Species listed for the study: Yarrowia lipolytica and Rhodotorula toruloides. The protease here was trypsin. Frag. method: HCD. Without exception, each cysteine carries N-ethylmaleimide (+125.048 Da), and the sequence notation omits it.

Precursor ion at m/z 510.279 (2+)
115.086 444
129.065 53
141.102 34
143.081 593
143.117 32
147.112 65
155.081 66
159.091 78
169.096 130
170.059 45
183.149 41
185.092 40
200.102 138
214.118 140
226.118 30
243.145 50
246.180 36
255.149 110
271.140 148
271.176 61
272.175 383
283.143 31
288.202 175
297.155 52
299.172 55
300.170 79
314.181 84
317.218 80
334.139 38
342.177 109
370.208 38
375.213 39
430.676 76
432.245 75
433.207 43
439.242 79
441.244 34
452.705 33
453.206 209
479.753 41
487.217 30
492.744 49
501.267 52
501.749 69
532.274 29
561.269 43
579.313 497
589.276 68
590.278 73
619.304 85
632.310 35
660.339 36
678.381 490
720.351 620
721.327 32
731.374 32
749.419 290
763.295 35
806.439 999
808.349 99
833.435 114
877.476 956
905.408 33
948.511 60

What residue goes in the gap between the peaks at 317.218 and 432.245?
A residue mass of 115.027, that of aspartate (D), matches the observed gap of 115.027.

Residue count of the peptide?
11 residues in total.

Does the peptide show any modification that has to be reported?
No, none.

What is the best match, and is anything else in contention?
AAAGAVFDAVK
Confidence in the match: 0.99
Other contenders: none

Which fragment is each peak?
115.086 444 a(2)
129.065 53 internal AG
141.102 34 n/a
143.081 593 b(2)
143.117 32 n/a
147.112 65 y(1)
155.081 66 n/a
159.091 78 n/a
169.096 130 n/a
170.059 45 n/a
183.149 41 n/a
185.092 40 n/a
200.102 138 internal AAG
214.118 140 b(3)
226.118 30 n/a
243.145 50 a(4)
246.180 36 y(2)
255.149 110 n/a
271.140 148 b(4)
271.176 61 n/a
272.175 383 n/a
283.143 31 n/a
288.202 175 n/a
297.155 52 n/a
299.172 55 internal AGAV
300.170 79 n/a
314.181 84 a(5)
317.218 80 y(3)
334.139 38 internal FDA
342.177 109 b(5)
370.208 38 n/a
375.213 39 y(7)++
430.676 76 n/a
432.245 75 y(4)
433.207 43 internal AVFD
439.242 79 y(9)++
441.244 34 b(6)
452.705 33 n/a
453.206 209 n/a
479.753 41 n/a
487.217 30 n/a
492.744 49 n/a
501.267 52 n/a
501.749 69 n/a
532.274 29 n/a
561.269 43 n/a
579.313 497 y(5)
589.276 68 n/a
590.278 73 n/a
619.304 85 n/a
632.310 35 n/a
660.339 36 n/a
678.381 490 y(6)
720.351 620 n/a
721.327 32 n/a
731.374 32 n/a
749.419 290 y(7)
763.295 35 n/a
806.439 999 y(8)
808.349 99 n/a
833.435 114 n/a
877.476 956 y(9)
905.408 33 n/a
948.511 60 y(10)

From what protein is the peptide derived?
RHTO0S10e01596g1_1 (RHTO0S_10e01596g, A0A061BAC6, Rhodotorula toruloides), residues 538 to 548 (not unique: other genes encoding it, 2).

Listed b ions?
b2, b3, b4, b5 and b6.

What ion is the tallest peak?
mz=806.439; ion=y(8); description=the last 8 residues (GAVFDAVK), charge 1+